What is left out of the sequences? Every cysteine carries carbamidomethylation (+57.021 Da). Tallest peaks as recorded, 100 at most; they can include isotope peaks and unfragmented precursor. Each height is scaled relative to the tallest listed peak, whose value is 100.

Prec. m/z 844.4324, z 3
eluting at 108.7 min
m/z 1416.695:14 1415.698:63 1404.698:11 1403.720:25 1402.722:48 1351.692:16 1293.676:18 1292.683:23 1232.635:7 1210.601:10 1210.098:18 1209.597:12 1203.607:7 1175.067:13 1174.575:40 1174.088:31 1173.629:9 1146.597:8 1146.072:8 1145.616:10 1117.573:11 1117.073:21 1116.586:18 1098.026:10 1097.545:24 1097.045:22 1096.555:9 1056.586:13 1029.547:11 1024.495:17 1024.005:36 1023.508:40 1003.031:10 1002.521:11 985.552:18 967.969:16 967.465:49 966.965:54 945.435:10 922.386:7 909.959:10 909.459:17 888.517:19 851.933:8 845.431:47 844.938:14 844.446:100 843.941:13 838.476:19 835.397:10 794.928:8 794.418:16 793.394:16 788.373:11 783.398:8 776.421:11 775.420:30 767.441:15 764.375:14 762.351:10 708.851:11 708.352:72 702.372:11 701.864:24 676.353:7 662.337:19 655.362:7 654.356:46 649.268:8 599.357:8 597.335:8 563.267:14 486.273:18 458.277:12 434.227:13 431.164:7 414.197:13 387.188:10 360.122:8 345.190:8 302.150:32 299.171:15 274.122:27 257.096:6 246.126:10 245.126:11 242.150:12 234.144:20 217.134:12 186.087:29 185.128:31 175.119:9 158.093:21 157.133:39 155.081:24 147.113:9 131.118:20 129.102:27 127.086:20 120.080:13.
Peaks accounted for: 147.113 [y1 +K] | 234.144 [y2 +S] | 434.227 [y4 +AE] | 563.267 [y5 +E] | 662.337 [y6 +V] | 775.420 [y7 +I] | 888.517 [y8 +I] | 1402.722 [y13] | 701.864 [y13++] | 794.418 [y15++ +GK] | 851.933 [y16++ +D] | 909.459 [y17++ +D] | 966.965 [y18++ +D] | 1023.508 [y19++ +L] | 1097.045 [y20++ +F] | 1174.088 [y22++ +GP] | 1209.597 [y23++ +A] | 185.128 [b2 +IA] | 242.150 [b3 +G] | 486.273 [b5 +PF] | 599.357 [b6 +L] | 129.102 [y1-H2O] | 157.133 [a2] | 458.277 [a5] | 302.150 [int GPF] | 120.080 [immonium F] | 702.372 [y13++ M+1] | 776.421 [y7 M+1] | 909.959 [y17++ M+1] | 967.465 [y18++ M+1] | 967.969 [y18++ M+2] | 1024.005 [y19++ M+1] | 1097.545 [y20++ M+1] | 1210.098 [y23++ M+1] | 1210.601 [y23++ M+2] | 1403.720 [y13 M+1]
Sequences that fit:
- IAGPFLDDDGKPCGSLIIVEAESK [99%]
Mods: only the fixed ones
Elemental formula: C111H179N27O38S
Monoisotopic mass: 2530.2625 Da
Backbone bonds with an ion: 17 of 23
Order not shown by the fragments: G10-K11, P12-L16, A21-E22
Another precursor seems to contribute: LCPDM[Oxidation]AFAIGPLPDR/2 at m/z 844.91, with 175.119 [y1] | 274.122 [b2] | 597.335 [y5] | 654.356 [y6] | 767.441 [y7] | 838.476 [y8] | 922.386 [b8] | 985.552 [y9] | 1056.586 [y10] | 1415.698 [y13]

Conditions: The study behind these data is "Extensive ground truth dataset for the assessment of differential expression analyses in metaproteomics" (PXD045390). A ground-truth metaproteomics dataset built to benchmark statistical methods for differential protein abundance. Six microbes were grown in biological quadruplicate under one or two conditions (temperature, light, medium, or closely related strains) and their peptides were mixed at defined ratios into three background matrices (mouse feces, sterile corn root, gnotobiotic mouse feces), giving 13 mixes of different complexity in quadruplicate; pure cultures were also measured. Digest: trypsin. Acquisition details: instrument Orbitrap Exploris 480, fragmentation HCD.